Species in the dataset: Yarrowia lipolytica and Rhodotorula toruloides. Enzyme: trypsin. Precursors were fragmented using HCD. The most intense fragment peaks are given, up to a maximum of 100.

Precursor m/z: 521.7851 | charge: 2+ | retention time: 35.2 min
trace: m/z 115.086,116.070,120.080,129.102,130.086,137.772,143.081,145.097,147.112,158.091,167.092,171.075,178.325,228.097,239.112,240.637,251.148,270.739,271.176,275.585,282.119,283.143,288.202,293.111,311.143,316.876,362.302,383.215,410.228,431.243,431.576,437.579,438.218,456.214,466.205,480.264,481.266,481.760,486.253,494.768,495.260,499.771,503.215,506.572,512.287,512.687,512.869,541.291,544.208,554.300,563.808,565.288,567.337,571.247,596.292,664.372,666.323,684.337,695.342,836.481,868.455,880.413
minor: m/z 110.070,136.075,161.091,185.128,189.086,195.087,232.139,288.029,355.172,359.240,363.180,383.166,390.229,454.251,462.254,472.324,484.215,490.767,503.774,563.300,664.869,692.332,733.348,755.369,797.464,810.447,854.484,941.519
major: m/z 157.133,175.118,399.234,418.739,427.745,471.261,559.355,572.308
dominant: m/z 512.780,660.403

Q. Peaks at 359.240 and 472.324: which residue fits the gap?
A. Here the gap is 113.084, a match for leucine or isoleucine (L/I) with its residue mass of 113.084.

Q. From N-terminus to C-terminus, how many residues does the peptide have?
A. Length: 10 residues.

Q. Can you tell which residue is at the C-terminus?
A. Arginine, written R.

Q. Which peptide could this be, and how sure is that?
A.
#1 TSGHTSLAIR | 99%

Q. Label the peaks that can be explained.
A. 110.07 (immonium H); 157.13 (internal LA-CO); 158.09 (y1-NH3); 161.09 (a2); 167.09 (internal GH-CO); 171.08 (b2-H2O); 175.12 (y1); 185.13 (internal LA); 189.09 (b2); 195.09 (internal GH); 228.10 (b3-H2O); 239.11 (internal HT); 271.18 (y2-NH3); 282.12 (internal SGH); 288.20 (y2); 355.17 (a4); 359.24 (y3); 383.17 (b4); 390.23 (y7-H2O(2+)); 399.23 (y7(2+)); 418.74 (y8-H2O(2+)); 427.75 (y8(2+)); 462.25 (y9-H2O(2+)); 466.21 (b5-H2O); 471.26 (y9(2+)); 472.32 (y4); 484.22 (b5); 512.78 (precursor-H2O(2+)); 559.36 (y5); 571.25 (b6); 660.40 (y6); 666.32 (b7-H2O); 684.34 (b7); 755.37 (b8); 797.46 (y7); 836.48 (y8-H2O); 854.48 (y8); 868.46 (b9); 941.52 (y9)

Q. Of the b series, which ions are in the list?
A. b2, b4, b5, b6, b7, b8 and b9.

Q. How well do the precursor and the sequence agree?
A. The expected m/z is 521.7856, making the error -1.0 ppm.